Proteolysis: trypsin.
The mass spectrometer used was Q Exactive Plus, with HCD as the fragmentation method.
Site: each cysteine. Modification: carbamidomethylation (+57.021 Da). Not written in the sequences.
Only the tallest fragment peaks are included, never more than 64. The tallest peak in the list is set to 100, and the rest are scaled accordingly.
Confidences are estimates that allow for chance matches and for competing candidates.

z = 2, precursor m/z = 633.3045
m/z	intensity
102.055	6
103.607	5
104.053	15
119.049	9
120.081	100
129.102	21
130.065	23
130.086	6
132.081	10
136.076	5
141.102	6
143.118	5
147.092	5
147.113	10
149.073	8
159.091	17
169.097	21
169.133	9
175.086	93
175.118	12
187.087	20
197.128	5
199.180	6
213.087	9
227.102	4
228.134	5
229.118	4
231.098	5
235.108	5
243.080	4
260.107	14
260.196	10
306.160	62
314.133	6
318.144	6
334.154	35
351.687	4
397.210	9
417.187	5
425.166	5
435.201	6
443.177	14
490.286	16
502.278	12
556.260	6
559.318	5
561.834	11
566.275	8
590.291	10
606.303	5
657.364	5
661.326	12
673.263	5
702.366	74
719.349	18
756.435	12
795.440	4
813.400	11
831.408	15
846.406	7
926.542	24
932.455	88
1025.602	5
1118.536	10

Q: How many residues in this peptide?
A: The peptide is 10 residues long.

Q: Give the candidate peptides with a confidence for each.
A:
- FWTEPDTELK [very strong, 99%]

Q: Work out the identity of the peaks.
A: 102.055 = immonium E | 120.081 = immonium F | 129.102 = y(1)-H2O | 130.086 = y(1)-NH3 | 147.113 = y(1) | 159.091 = immonium W | 213.087 = internal-PD | 227.102 = internal-EP | 231.098 = internal-TE | 260.196 = y(2) | 306.160 = a(2) | 314.133 = internal-PDT | 334.154 = b(2) | 351.687 = y(6)(2+) | 417.187 = b(3)-H2O | 435.201 = b(3) | 443.177 = internal-TEPD | 490.286 = y(4) | 556.260 = internal-PDTEL | 702.366 = y(6) | 813.400 = y(7)-H2O | 831.408 = y(7) | 932.455 = y(8) | 1118.536 = y(9)
Probably mixed in: GSPVGIVNIGPTR, 2+, precursor 633.86. Ions: 175.118 = y(1) | 657.364 = y(6) | 756.435 = y(7) | 926.542 = y(9) | 1025.602 = y(10)